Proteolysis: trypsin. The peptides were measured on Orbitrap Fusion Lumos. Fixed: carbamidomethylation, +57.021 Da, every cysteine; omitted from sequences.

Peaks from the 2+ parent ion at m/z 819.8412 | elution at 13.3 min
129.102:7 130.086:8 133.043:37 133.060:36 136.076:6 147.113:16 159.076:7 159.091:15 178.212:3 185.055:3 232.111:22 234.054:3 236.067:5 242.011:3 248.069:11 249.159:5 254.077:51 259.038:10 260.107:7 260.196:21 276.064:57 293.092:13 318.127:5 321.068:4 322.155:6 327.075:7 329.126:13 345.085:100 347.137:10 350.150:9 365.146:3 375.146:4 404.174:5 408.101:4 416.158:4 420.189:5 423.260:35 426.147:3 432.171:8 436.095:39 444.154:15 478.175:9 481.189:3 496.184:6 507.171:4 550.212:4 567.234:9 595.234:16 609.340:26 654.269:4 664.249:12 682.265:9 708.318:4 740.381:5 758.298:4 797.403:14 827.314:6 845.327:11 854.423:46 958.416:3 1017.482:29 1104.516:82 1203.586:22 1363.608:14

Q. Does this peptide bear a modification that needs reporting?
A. No, none to report.

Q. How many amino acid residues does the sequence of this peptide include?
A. The peptide has 13 residues.

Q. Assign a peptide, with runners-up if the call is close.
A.
  DCCVSYGGMWYLK	0.99

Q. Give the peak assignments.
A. 129.102 = y1-H2O | 130.086 = y1-NH3 | 133.043 = C(cam) immonium | 136.076 = Y immonium | 147.113 = y1 | 159.091 = W immonium | 232.111 = CV-CO internal | 248.069 = a2 | 260.107 = CV internal | 260.196 = y2 | 276.064 = b2 | 318.127 = MW internal | 321.068 = CC internal | 322.155 = WY-CO internal | 329.126 = CVS-H2O internal | 347.137 = CVS internal | 350.150 = WY internal | 365.146 = SYGG internal | 375.146 = GMW internal | 408.101 = a3 | 423.260 = y3 | 432.171 = GGMW internal | 436.095 = b3 | 481.189 = MWY internal | 507.171 = CCVS internal | 609.340 = y4 | 740.381 = y5 | 797.403 = y6 | 854.423 = y7 | 1017.482 = y8 | 1104.516 = y9 | 1203.586 = y10 | 1363.608 = y11

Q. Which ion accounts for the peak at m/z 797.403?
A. m/z 797.403 corresponds to y6, i.e. the last 6 residues (GMWYLK), charge 1+.